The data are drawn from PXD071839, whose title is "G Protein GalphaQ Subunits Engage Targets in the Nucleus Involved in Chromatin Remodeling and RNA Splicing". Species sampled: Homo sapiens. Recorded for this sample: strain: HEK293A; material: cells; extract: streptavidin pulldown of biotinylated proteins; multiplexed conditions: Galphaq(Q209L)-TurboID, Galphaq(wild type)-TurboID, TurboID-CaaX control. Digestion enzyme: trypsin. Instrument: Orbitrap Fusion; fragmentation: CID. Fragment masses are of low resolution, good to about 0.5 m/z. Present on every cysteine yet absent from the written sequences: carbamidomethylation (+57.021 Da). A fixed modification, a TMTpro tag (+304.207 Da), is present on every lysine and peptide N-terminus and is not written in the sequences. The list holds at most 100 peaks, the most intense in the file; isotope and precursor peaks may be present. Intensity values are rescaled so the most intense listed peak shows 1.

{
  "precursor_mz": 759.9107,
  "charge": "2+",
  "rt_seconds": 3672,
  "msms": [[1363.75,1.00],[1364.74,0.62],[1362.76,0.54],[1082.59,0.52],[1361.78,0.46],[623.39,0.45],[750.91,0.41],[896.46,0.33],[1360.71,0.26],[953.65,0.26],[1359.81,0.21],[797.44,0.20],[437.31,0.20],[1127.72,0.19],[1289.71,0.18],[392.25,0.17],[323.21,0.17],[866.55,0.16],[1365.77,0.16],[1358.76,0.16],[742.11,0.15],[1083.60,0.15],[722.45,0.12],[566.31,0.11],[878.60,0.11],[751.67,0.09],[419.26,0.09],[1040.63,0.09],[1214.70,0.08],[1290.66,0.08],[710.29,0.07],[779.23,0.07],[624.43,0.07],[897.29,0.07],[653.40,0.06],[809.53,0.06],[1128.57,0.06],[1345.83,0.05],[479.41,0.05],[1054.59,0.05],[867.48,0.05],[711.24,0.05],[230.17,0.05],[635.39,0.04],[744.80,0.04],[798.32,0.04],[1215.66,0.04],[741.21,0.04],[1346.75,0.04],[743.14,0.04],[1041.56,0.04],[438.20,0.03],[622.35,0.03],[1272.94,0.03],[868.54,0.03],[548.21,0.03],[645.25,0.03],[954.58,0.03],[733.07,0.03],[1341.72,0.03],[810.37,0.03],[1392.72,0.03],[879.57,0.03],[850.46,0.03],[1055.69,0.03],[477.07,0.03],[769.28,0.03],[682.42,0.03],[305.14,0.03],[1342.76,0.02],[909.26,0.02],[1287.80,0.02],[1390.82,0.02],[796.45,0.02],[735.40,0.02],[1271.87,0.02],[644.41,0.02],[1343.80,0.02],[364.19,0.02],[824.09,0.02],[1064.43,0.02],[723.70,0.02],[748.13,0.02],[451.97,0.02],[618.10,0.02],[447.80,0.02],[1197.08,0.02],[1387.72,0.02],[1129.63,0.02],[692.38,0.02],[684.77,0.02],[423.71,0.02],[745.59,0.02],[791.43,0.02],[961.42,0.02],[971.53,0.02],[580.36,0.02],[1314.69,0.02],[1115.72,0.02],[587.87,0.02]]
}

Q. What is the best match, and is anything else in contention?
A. SSSRSSGDK (probable)

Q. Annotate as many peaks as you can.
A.
- y3, 623.39
- parent-H2O++, 750.91
- b6, 896.46
- y6, 953.65
- y5, 797.44
- y8, 1127.72
- b1, 392.25
- b4, 722.45
- b3 or y2, 566.31
- b6-H2O, 878.60
- y7, 1040.63
- y3 isotope, 624.43
- b6 isotope, 897.29
- b5, 809.53
- y8 isotope, 1128.57
- b2, 479.41
- y5 isotope, 798.32
- y7 isotope, 1041.56
- y6 isotope, 954.58
- b5 isotope, 810.37
- a1, 364.19
- y4-H2O, 692.38
- b5-H2O, 791.43

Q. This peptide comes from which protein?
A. SAFB-like transcription modulator (SLTM, Q9NWH9), residues 477 to 485.

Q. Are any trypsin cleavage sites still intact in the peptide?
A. Yes, 1; the enzyme did not cut after R4.